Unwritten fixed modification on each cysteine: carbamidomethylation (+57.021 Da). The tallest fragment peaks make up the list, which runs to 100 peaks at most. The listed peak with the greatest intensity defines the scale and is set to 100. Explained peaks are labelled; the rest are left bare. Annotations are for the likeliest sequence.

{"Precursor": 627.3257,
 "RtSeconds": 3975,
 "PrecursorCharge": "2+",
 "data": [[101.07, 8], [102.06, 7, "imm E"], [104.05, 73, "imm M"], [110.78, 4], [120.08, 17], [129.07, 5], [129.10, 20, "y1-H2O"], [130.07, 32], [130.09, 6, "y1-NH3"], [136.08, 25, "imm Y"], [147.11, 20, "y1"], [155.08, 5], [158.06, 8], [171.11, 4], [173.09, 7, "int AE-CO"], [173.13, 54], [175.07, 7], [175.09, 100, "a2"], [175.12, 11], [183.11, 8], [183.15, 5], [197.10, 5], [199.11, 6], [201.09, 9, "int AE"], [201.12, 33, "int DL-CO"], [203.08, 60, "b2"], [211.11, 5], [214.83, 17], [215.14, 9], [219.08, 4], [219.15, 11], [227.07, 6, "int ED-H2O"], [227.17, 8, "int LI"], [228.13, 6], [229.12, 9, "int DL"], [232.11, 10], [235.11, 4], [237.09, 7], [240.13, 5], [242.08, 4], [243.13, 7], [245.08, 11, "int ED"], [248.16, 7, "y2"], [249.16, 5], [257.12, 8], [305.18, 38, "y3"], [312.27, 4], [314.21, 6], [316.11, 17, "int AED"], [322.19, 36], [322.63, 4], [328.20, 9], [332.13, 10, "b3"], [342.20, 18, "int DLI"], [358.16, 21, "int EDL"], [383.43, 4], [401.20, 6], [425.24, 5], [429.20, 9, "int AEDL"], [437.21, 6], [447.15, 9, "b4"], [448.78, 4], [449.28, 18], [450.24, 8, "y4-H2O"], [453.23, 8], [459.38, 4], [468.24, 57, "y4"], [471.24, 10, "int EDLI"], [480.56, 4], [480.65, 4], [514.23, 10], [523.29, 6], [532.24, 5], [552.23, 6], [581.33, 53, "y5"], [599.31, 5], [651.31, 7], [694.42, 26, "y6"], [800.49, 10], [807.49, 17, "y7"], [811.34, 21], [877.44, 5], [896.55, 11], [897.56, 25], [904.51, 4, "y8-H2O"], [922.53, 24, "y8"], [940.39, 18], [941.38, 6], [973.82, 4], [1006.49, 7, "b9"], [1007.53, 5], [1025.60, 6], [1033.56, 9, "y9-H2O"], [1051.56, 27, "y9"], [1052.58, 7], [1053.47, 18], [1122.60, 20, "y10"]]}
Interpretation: MAEDLILYGTK
How sure: very strong
Modified residues: none
Chemical formula: C56H92N12O18S
Calculated mass: 1252.6373 Da
Share of listed intensity explained: 58%
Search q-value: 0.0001
Order taken from the database: none

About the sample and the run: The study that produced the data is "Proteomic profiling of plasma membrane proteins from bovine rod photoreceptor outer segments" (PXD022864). Organisms in this study: Bos taurus and Mus musculus. Sample details: material: retina serial section; section number: 3. Proteins were proteolysed with trypsin. The fragmentation method was HCD, and the measurements were made on Q Exactive HF.